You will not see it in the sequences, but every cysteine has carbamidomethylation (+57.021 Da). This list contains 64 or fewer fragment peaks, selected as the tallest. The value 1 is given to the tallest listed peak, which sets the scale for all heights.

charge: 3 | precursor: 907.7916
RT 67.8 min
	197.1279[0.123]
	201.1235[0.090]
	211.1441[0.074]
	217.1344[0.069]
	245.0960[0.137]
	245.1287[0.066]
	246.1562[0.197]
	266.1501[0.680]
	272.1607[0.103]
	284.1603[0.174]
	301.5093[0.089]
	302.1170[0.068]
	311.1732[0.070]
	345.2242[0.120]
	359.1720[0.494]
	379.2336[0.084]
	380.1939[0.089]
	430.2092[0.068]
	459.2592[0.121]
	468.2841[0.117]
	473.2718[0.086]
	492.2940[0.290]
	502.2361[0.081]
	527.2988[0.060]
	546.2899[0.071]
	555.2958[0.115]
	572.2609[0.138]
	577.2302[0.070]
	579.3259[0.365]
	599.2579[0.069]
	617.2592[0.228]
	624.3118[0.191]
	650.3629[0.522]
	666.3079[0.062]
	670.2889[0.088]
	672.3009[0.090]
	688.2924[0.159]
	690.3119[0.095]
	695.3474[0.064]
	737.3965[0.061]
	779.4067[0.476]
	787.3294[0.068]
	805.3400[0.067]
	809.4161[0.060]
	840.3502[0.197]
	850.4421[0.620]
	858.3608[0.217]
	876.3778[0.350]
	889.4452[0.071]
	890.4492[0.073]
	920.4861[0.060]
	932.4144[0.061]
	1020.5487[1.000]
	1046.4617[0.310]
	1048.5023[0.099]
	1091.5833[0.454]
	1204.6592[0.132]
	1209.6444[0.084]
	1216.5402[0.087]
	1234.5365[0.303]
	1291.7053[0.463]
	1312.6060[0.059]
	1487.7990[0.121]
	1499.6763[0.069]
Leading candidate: STPM[Oxidation]GSLDAPFNPVSLALGAEASFVAR [0.70]; STPM[Oxidation]GSLDAPFNPVSLAIGAEASFVAR [0.25]
Observed mass: 2720.353 Da
Ion assignments (top candidate): 1020.55 y10; 266.15 internal-PVS-H2O; 850.44 y8; 650.36 y6; 359.17 internal-PFN; 779.41 y7; 1291.71 y13; 1091.58 y11; 579.33 y5; 876.38 b9; 1234.54 b12; 492.29 y4; 617.26 internal-PM[Oxidation]GSLD; 858.36 b9-H2O; 246.16 y2; 284.16 internal-PVS; 245.10 internal-PM[Oxidation]; 1204.66 y12; 197.13 internal-PV; 345.22 y3; 468.28 internal-PVSLA; 555.30 internal-PFNPV; 272.16 internal-SLA; 690.31 b7; 201.12 internal-SL; 672.30 b7-H2O; 1216.54 b12-H2O; 502.24 internal-PM[Oxidation]GSL; 890.45 y9-H2O 13C; 546.29 y11 2+; 889.45 y9-H2O; 577.23 b6; 311.17 internal-NPV; 217.13 internal-PF-CO; 1499.68 b15-H2O; 430.21 internal-APFN; 787.33 b8-H2O; 302.12 internal-PM[Oxidation]G; 805.34 b8; 245.13 internal-PF

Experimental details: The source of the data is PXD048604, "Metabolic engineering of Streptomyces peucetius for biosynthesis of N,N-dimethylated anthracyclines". Sample origin: Streptomyces peucetius subsp. caesius. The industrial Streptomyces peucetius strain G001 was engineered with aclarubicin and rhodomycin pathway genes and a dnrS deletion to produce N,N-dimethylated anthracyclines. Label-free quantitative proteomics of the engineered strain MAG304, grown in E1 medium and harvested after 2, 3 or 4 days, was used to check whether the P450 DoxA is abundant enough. Protease for the digest: trypsin. MS/MS on Q Exactive HF, fragmentation by HCD.